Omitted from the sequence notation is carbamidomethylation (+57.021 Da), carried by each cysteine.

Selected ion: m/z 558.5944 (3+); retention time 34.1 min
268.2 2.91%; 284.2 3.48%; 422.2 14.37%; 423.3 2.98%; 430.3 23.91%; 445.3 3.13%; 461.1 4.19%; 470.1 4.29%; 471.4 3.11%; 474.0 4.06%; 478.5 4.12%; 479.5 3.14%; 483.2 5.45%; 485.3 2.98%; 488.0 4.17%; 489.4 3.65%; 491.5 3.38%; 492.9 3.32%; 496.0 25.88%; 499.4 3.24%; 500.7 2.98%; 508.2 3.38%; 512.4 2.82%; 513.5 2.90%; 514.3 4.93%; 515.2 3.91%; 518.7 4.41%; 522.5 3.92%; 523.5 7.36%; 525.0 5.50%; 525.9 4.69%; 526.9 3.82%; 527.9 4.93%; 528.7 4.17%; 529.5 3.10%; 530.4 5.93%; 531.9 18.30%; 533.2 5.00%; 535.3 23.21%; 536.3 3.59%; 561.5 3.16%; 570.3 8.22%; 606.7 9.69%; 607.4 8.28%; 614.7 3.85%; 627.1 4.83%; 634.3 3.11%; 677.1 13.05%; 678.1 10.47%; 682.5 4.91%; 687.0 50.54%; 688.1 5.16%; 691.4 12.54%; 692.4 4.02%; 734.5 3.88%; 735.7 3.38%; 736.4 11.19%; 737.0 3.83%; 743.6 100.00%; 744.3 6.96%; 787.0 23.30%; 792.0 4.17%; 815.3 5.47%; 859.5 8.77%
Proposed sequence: TSLCTHDPAK(+27.99)ICSR, probability 90%
PTMs: formylation on K10 | Formula: C67H112N22O24S2 | Explained intensity: 57% | Bonds covered: 8 of 13 | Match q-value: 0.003 | Observed mass: 1672.761 Da
Fragment assignments: 743.6 y12++ | 687.0 y11++ | 496.0 y12+++ | 430.3 y7++ | 787.0 y13++ | 535.3 y4 | 422.2 y3 | 691.4 y5 | 606.7 y10++ | 859.5 y7 | 570.3 b10++ | 815.3 b7 | 692.4 y5 isotope | 536.3 y4 isotope | 423.3 y3 isotope

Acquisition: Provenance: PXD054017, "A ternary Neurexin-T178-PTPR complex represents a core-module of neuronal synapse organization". Organisms in this study: Mus musculus and Rattus norvegicus. Sample details: material: brain membrane fraction; treatment: affinity purification with anti-NXPH3; method: Orbitrap Elite, CID top10. Digestion protease: trypsin. Method used for fragmentation: CID. Fragment m/z values are accurate only to about 0.5.